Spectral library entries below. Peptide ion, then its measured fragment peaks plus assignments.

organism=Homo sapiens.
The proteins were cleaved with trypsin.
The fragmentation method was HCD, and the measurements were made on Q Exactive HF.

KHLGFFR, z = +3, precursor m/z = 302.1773
69.07 / 2%;
70.07 / 12%;
72.08 / 25%;
74.06 / 9%;
84.05 / 2%;
84.08 / 27% (immonium K-NH3);
86.10 / 100% (immonium L/I);
87.06 / 2%;
110.07 / 9% (immonium H);
112.09 / 2% (immonium R-NH3);
116.07 / 2%;
120.08 / 67% (immonium F);
129.10 / 13%;
130.09 / 4%;
136.08 / 5%;
138.07 / 2%;
143.12 / 2% (LG-CO internal);
147.11 / 11%;
158.09 / 6% (y1-NH3);
159.09 / 3%;
161.60 / 2% (y2(2+));
165.10 / 3%;
166.06 / 2%;
171.11 / 2% (LG internal);
175.12 / 29% (y1);
177.10 / 6%;
185.17 / 15%;
187.14 / 2%;
190.10 / 4%;
197.13 / 3%;
201.12 / 13%;
210.12 / 2% (b4-NH3(2+));
215.14 / 2%;
223.16 / 2% (HL-CO internal);
231.12 / 9%;
235.13 / 3% (y3(2+));
249.14 / 29% (b2-NH3);
249.65 / 2%;
251.15 / 2% (HL internal);
260.20 / 6%;
266.16 / 4% (b2);
269.66 / 2%;
288.20 / 4%;
292.67 / 6%;
293.17 / 3%;
305.16 / 6% (y2-NH3);
308.17 / 2% (HLG internal);
322.19 / 46% (y2);
329.19 / 5%;
336.17 / 25%;
361.20 / 3%;
362.22 / 3% (b3-NH3);
375.23 / 6%;
389.25 / 14%;
390.25 / 19%;
419.24 / 6% (b4-NH3);
469.26 / 13% (y3);
485.32 / 2%;
488.33 / 3%;
489.33 / 7%;
502.33 / 2%;
503.34 / 6%;
526.28 / 16% (y4);
639.36 / 2% (y5)
Match confidence: 99%

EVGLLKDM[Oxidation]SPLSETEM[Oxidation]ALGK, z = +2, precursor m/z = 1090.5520
175.12 / 12%;
201.12 / 8% (a2);
204.13 / 16% (y2);
216.10 / 26%;
258.11 / 7%;
286.14 / 9% (b3);
291.17 / 9%;
317.22 / 11% (y3);
321.16 / 12%;
329.19 / 9%;
353.22 / 10%;
369.23 / 7%;
371.24 / 7% (y4-NH3);
381.22 / 9% (b4-H2O);
388.26 / 9% (y4);
399.23 / 11% (b4);
447.26 / 10%;
535.29 / 8% (y5);
643.38 / 45%;
737.42 / 7% (b7-H2O);
755.44 / 7% (b7);
756.45 / 9%;
765.37 / 7% (y7);
787.41 / 8%;
803.40 / 8%;
835.40 / 9%;
891.94 / 8%;
944.99 / 10%;
977.00 / 9%;
981.46 / 7% (y9);
989.50 / 8% (b9);
1018.04 / 11%;
1024.16 / 7%;
1026.52 / 7%;
1027.05 / 24%;
1047.53 / 14%;
1050.04 / 35%;
1058.54 / 6%;
1059.05 / 100%;
1061.54 / 6%;
1069.53 / 8% (b10-NH3);
1073.54 / 15%;
1082.04 / 38% (p-NH3(2+));
1109.54 / 8%;
1127.60 / 7% (y11-CH4SO);
1128.62 / 8%;
1134.59 / 6%;
1135.11 / 10%;
1158.61 / 6%;
1191.60 / 13% (y11);
1192.60 / 15% (y11 M+1);
1199.61 / 6%;
1278.63 / 7% (y12);
1279.63 / 10% (y12 M+1);
1362.67 / 7%;
1395.70 / 7%;
1467.66 / 7%;
1468.67 / 9%;
1476.69 / 9% (y14-CH4SO);
1477.69 / 15% (y14-CH4SO M+1);
1478.67 / 8%;
1541.70 / 14%;
1605.79 / 12%;
1669.79 / 10%
Match confidence: 99%

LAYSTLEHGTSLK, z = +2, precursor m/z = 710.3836
101.07 / 11%;
110.07 / 15% (immonium H);
120.08 / 8%;
129.07 / 5%;
129.10 / 23% (y1-H2O);
130.09 / 14% (y1-NH3);
136.08 / 100% (immonium Y);
147.11 / 26% (y1);
157.13 / 31% (a2);
171.08 / 5%;
175.12 / 15%;
185.13 / 36% (b2);
201.12 / 4% (SL internal);
207.11 / 7% (AY-CO internal);
223.11 / 10% (YS-CO internal);
235.11 / 5% (AY internal);
251.10 / 8% (YS internal);
257.12 / 4%;
260.20 / 5% (y2);
303.17 / 5%;
326.15 / 5%;
334.14 / 7%;
348.19 / 10% (b3);
423.16 / 4%;
448.27 / 4% (y4);
484.26 / 7% (y9-H2O(2+));
493.27 / 8% (y9(2+));
502.26 / 4%;
505.30 / 20% (y5);
536.79 / 17% (y10(2+));
595.33 / 12%;
609.81 / 5%;
618.32 / 38% (y11(2+));
619.31 / 10%;
625.29 / 5%;
642.36 / 34% (y6);
653.83 / 12% (y12(2+));
692.34 / 10%;
701.36 / 6%;
701.86 / 8% (p-NH3(2+));
716.35 / 9%;
726.35 / 5%;
753.39 / 4% (y7-H2O);
771.40 / 27% (y7);
787.39 / 7%;
800.42 / 8%;
804.43 / 8%;
861.45 / 14%;
864.43 / 14%;
865.42 / 8%;
884.48 / 24% (y8);
913.51 / 9%;
914.50 / 5%;
926.45 / 5%;
977.51 / 13%;
978.50 / 8%;
985.53 / 32% (y9);
990.50 / 18%;
1054.54 / 7% (y10-H2O);
1072.56 / 57% (y10);
1089.54 / 4%;
1160.57 / 6% (b11);
1235.63 / 30% (y11);
1306.65 / 9%
Match confidence: 99%

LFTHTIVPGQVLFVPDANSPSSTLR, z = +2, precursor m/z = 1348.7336
239.11 / 3% (TH internal);
451.27 / 2% (HTIV internal);
499.27 / 5% (b4);
530.26 / 3%;
552.32 / 3%;
572.32 / 3% (a5);
582.30 / 8% (b5-H2O);
600.31 / 16% (b5);
660.37 / 3% (y6);
667.40 / 3%;
669.38 / 3%;
681.37 / 2%;
685.40 / 3% (a6);
695.39 / 18% (b6-H2O);
699.38 / 4%;
702.30 / 2%;
713.40 / 18% (b6);
784.47 / 4% (a7);
794.46 / 15% (b7-H2O);
812.47 / 35% (b7);
866.40 / 2%;
932.48 / 17% (y9);
1065.67 / 8%;
1136.72 / 2%;
1144.56 / 28% (y11);
1146.59 / 3%;
1193.69 / 3% (b11);
1209.63 / 3% (y23-H2O(2+));
1243.64 / 6% (y12);
1284.64 / 2%;
1307.74 / 2%;
1316.69 / 7%;
1330.68 / 3%;
1331.67 / 3%;
1339.72 / 6% (p-H2O(2+));
1340.70 / 6%;
1390.70 / 6% (y13);
1453.82 / 3% (b13);
1462.71 / 2%;
1503.78 / 8% (y14);
1552.90 / 8% (b14);
1560.67 / 2%;
1567.73 / 3%;
1602.86 / 5% (y15);
1614.72 / 4%;
1615.73 / 8%;
1630.70 / 3%;
1631.71 / 5%;
1744.75 / 3%;
1787.93 / 5% (y17);
1788.91 / 3%;
1791.86 / 6%;
1857.86 / 3%;
1867.97 / 5% (y18-NH3);
1868.94 / 3%;
1885.00 / 100% (y18);
1885.98 / 84%;
1886.94 / 22%;
1984.06 / 22% (y19);
2002.00 / 6%;
2097.14 / 8% (y20);
2099.11 / 2%;
2167.07 / 8%;
2198.21 / 5% (y21)
Match confidence: 99%

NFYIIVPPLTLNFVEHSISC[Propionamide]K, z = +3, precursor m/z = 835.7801
175.09 / 3%;
175.12 / 3%;
185.16 / 2% (IV-CO internal);
187.14 / 4% (LT-CO internal);
197.13 / 2% (VP internal);
199.18 / 3% (II-CO internal);
201.12 / 5% (SI internal);
213.16 / 2% (IV internal);
215.14 / 3% (LT internal);
217.10 / 4%;
227.18 / 5% (II internal);
229.12 / 2% (VE internal);
234.12 / 26% (a2);
249.16 / 7% (YI-CO internal);
262.12 / 17% (b2);
277.15 / 10% (YI internal);
308.20 / 4% (PPL internal);
311.14 / 3% (FY internal);
321.16 / 4% (y2);
366.15 / 4%;
375.20 / 2% (LNF internal);
390.24 / 8% (YII internal);
407.17 / 4% (b3-H2O);
408.20 / 10% (y3);
425.18 / 41% (b3);
538.27 / 9% (b4);
608.31 / 4% (y5);
618.32 / 2%;
619.33 / 2%;
634.33 / 2% (b5-NH3);
651.35 / 3% (b5);
718.40 / 3%;
745.37 / 6% (y6);
814.41 / 3%;
829.93 / 10% (y14(2+));
869.45 / 9% (y15-H2O(2+));
869.95 / 12% (y15-NH3(2+));
874.41 / 4% (y7);
878.46 / 100% (y15(2+));
928.01 / 9% (y16(2+));
928.49 / 8%;
947.39 / 4%;
973.48 / 2% (y8);
974.48 / 3% (y8 M+1);
1004.45 / 3%;
1011.55 / 4%;
1120.55 / 3% (y9);
1148.61 / 4%;
1173.67 / 2%;
1217.62 / 2%;
1234.61 / 7% (y10);
1330.72 / 2%;
1331.71 / 2%;
1347.68 / 4% (y11);
1348.71 / 5%;
1435.76 / 2%;
1448.74 / 4% (y12);
1449.72 / 4%;
1561.83 / 3% (y13);
1562.80 / 2%;
1658.86 / 8% (y14);
1659.86 / 9% (y14 M+1);
1738.89 / 3% (y15-NH3);
1755.92 / 16% (y15)
Match confidence: 99%